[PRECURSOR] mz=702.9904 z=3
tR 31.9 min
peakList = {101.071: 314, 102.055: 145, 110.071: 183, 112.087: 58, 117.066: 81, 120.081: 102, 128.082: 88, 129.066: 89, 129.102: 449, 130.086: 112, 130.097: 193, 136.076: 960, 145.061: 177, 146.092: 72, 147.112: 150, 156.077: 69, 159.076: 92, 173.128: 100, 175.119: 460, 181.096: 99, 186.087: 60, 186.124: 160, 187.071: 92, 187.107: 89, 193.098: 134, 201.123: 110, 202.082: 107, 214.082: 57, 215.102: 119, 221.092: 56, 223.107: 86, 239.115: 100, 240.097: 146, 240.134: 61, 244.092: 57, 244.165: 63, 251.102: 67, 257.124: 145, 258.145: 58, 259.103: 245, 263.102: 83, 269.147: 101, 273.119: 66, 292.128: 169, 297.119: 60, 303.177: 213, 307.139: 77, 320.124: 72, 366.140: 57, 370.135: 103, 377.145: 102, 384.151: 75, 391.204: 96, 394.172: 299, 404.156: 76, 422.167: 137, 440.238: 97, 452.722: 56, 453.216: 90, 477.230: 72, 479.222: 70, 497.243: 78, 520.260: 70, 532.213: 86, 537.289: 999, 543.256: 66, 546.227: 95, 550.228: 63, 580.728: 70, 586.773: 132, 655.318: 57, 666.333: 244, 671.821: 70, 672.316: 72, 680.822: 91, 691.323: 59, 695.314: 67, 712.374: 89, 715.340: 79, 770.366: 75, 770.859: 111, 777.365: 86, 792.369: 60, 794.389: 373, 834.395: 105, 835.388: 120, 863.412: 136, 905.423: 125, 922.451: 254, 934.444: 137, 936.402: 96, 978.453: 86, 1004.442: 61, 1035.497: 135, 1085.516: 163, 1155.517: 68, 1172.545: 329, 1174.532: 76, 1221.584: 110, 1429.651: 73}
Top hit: SGGGYQQGSISYQQEPHQR (high)
Mods: none | Theoretical neutral mass: 2105.9515 Da | Explained intensity: 62% | Cleavages seen: 15 of 18 | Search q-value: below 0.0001 | From protein: RE27552p (BcDNA:RE27552, Q8SX38) | Observed mass: 2105.949 Da | Residues the ladder does not order: S1-G2, G8-I10
Peak assignments:
101.071,immonium Q
102.055,immonium E
110.071,immonium H
112.087,immonium R-17
117.066,a2
136.076,immonium Y
145.061,b2
173.128,internal SI-28
175.119,y1
186.087,internal QG
193.098,internal GY-28
201.123,internal SI
202.082,b3
221.092,internal GY
223.107,internal SY-28
240.134,internal GSI-18
251.102,internal SY
257.124,internal QQ
258.145,internal GSI
259.103,b4
269.147,y4^2
273.119,internal QGS
292.128,internal YQ
303.177,y2
394.172,a5
404.156,b5-18
422.167,b5
440.238,y3
452.722,y7-18^2
453.216,y7-17^2
520.260,y4-17
532.213,b6-18
537.289,y4
543.256,y8^2
550.228,b6
586.773,y9^2
666.333,y5
715.340,y12^2
770.366,y13-18^2
770.859,y13-17^2
777.365,y6-17
794.389,y6
834.395,y14-18^2
905.423,y7-17
922.451,y7
1004.442,b11-18
1085.516,y8
1155.517,y9-17
1172.545,y9

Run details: The biological source of the sample is Drosophila melanogaster. Proteins were cut into peptides with trypsin. For these measurements the instrument was Q Exactive and fragmentation was done by HCD.